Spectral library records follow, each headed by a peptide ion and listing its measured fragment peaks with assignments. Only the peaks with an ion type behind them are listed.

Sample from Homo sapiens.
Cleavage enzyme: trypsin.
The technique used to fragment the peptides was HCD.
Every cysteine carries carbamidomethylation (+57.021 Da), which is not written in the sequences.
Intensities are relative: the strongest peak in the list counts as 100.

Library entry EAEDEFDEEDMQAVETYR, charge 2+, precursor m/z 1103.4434
120.081;12 (Imm-F)
173.092;24 (a(2))
175.119;27 (y(1))
183.077;26 (b(2)-H2O)
201.087;32 (b(2))
217.082;11 (int. ED-CO)
227.066;17 (int. ED-H2O)
241.083;7 (int. EE-H2O)
245.077;81 (int. ED)
249.123;4 (int. EF-CO)
259.093;10 (int. EE)
263.104;6 (int. FD)
277.118;11 (int. EF)
312.120;27 (b(3)-H2O)
316.114;9 (int. AED)
321.156;7 (y(2)-NH3)
330.130;14 (b(3))
338.182;23 (y(2))
356.109;24 (int. EDE-H2O)
374.118;31 (int. EDE)
374.135;5 (int. DEF-H2O)
392.145;16 (int. DEF)
427.146;45 (b(4)-H2O)
439.230;55 (y(3))
445.157;25 (b(4))
504.176;6 (int. EDMQ)
521.188;9 (int. EDEF)
550.261;9 (y(4)-H2O)
556.188;25 (b(5)-H2O)
568.273;75 (y(4))
574.199;13 (b(5))
667.342;45 (y(5))
703.254;10 (b(6)-H2O)
738.378;84 (y(6))
836.291;6 (b(7))
849.408;10 (y(7)-NH3)
866.439;39 (y(7))
997.478;62 (y(8))
1112.505;71 (y(9))
1241.547;76 (y(10))
1352.583;23 (y(11)-H2O)
1370.590;73 (y(11))
1485.618;100 (y(12))
1632.684;60 (y(13))
1761.729;21 (y(14))
1876.753;20 (y(15))
Match confidence: 99%